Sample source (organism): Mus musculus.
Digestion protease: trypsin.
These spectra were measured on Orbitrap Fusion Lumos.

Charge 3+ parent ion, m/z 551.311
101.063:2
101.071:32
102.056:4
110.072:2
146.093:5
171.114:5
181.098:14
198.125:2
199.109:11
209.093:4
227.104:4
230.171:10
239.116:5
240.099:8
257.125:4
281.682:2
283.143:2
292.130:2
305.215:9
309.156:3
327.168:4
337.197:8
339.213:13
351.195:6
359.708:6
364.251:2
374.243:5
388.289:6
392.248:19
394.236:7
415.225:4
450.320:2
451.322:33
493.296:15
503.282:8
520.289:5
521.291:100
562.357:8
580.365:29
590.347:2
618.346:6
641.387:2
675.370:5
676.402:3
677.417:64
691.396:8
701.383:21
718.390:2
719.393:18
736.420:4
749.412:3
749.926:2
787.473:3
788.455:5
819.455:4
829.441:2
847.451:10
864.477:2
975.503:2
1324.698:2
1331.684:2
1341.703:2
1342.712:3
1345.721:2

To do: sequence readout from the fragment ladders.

Precursor: m/z 551.311; charge: 3+; neutral mass: 1650.911 Da.

y series, C-terminal end first, starting from the mass of water plus a proton (19.018):
y1 451.322: +432.304 = K(+304.21)
y2 580.365: +129.043 = E
y3 677.417: +97.052 = P
Difference between MH+ and the last y ion: 974.50 = residues not identified by this step

Beginning at a proton (1.007), read the b ions from the N-terminus:
b1 392.248: +391.241 = S with the terminal +304.21
b2 521.291: +129.043 = E
b3 618.346: +97.055 = P
b4 719.393: +101.047 = T
b5 847.451: +128.058 = Q
b6 975.503: +128.052 = Q
What remains between the final b ion and the whole peptide (MH+, less water)? 658.40 = residues not identified by this step

The peptide comes out as (tmtpro)-SEPTQQPEK(tmtpro), calculated mass 1650.907 Da.

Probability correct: 0.99
What each peak is: 101.071 (imm Q); 102.056 (imm E); 171.114 (internal-PT-CO); 181.098 (internal-PT-H2O); 199.109 (internal-PT); 209.093 (internal-EP-H2O); 227.104 (internal-EP); 257.125 (internal-QQ); 281.682 (y2-H2O²⁺); 305.215 (tag ion); 309.156 (internal-PTQ-H2O); 327.168 (internal-PTQ); 339.213 (y3²⁺); 364.251 (a1); 392.248 (b1); 394.236 (y4-H2O²⁺); 451.322 (y1); 493.296 (a2); 503.282 (b2-H2O); 521.291 (b2); 562.357 (y2-H2O); 580.365 (y2); 590.347 (a3); 618.346 (b3); 677.417 (y3); 691.396 (a4); 701.383 (b4-H2O); 719.393 (b4); 787.473 (y4-H2O); 788.455 (y4-NH3); 819.455 (a5); 829.441 (b5-H2O); 847.451 (b5); 975.503 (b6)